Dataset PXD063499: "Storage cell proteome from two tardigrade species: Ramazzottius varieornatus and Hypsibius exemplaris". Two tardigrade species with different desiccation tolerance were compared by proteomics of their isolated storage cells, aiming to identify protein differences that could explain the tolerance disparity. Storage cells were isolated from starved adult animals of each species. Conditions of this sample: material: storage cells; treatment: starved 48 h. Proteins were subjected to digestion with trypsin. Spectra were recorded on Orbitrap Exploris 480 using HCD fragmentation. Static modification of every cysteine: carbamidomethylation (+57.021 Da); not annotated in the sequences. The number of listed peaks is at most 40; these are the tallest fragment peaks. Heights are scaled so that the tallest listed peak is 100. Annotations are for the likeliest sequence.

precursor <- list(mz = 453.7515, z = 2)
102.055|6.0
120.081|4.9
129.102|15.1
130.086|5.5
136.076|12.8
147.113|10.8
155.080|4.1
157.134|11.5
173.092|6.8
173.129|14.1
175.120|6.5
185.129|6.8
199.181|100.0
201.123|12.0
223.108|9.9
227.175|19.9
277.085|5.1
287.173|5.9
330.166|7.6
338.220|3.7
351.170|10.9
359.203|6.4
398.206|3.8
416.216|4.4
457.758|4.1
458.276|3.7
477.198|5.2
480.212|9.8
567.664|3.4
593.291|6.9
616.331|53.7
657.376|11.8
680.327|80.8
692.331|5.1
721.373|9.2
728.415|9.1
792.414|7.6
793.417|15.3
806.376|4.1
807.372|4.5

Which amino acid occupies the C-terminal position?
K, lysine.

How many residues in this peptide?
Its length is 8 residues.

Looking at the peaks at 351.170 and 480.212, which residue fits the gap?
The peaks are 129.042 apart, matching glutamate (E) with residue mass 129.043.

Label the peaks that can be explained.
102.055 -> E immonium | 129.102 -> y1-H2O | 130.086 -> y1-NH3 | 147.113 -> y1 | 173.129 -> internal IS-CO | 199.181 -> a2 | 201.123 -> internal IS | 227.175 -> b2 | 277.085 -> internal EM(ox) | 287.173 -> y3-CH4SO | 330.166 -> internal SLE | 351.170 -> y3 | 416.216 -> y4-CH4SO | 477.198 -> internal SLEM(ox) | 480.212 -> y4 | 593.291 -> y5 | 616.331 -> y6-CH4SO | 680.327 -> y6 | 793.417 -> y7

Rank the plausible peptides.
{"LISLEM(ox)GK": "firm"}

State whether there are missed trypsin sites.
None.

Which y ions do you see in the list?
y1, y3, y4, y5, y6 and y7.

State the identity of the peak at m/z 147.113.
Identity of m/z 147.113: y1 - the last residue (K), charge 1+.

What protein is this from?
aldehyde dehydrogenase (NAD(+)) (RvY_07732-1, A0A1D1V8A1, Ramazzottius varieornatus), residues 131 to 138; the same sequence is also encoded elsewhere (other genes: 1).